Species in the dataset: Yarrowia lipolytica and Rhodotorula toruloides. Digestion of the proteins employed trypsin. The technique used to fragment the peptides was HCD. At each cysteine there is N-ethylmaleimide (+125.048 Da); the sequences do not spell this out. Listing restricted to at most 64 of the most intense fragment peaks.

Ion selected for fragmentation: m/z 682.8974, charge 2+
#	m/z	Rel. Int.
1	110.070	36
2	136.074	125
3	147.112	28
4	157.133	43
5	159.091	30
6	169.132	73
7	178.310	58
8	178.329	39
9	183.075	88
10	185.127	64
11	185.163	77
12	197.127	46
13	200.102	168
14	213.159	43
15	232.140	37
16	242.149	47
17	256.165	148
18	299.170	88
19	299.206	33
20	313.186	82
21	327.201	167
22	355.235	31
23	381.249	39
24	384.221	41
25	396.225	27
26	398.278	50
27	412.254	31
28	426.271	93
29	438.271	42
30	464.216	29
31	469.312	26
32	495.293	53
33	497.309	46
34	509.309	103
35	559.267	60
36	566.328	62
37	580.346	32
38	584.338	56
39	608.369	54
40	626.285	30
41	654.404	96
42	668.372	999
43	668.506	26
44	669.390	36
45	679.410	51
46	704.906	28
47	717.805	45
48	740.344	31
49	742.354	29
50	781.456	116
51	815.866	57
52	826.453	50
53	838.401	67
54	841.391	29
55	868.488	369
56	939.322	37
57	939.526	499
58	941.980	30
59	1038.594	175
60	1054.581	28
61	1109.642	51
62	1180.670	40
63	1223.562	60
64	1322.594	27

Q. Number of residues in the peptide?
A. The peptide is 14 residues long.

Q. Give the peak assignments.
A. a2+ 157.133 | b2+ 185.127 | y2+ 232.140 | internal AAV 242.149 | b3+ 256.165 | a4+ 299.206 | internal AAVA 313.186 | b4+ 327.201 | internal LAAV 355.235 | a5+ 398.278 | b5+ 426.271 | a6+ 469.312 | b6+ 497.309 | b7-H2O+ 566.328 | b7+ 584.338 | y6+ 668.372 | b8-H2O+ 679.410 | y7+ 781.456 | y8+ 868.488 | y9+ 939.526 | y10+ 1038.594 | y11+ 1109.642 | y12+ 1180.670

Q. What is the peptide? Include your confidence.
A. ALAAVASLPPLEGR
Assignment confidence: secure

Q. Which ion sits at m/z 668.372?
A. Ion: y6+. m/z: 668.372. Corresponds to the last 6 residues (PPLEGR), charge 1+.

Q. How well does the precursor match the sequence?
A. A theoretical m/z of 682.8985 puts the error at -1.5 ppm.

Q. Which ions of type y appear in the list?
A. y2, y6, y7, y8, y9, y10, y11 and y12.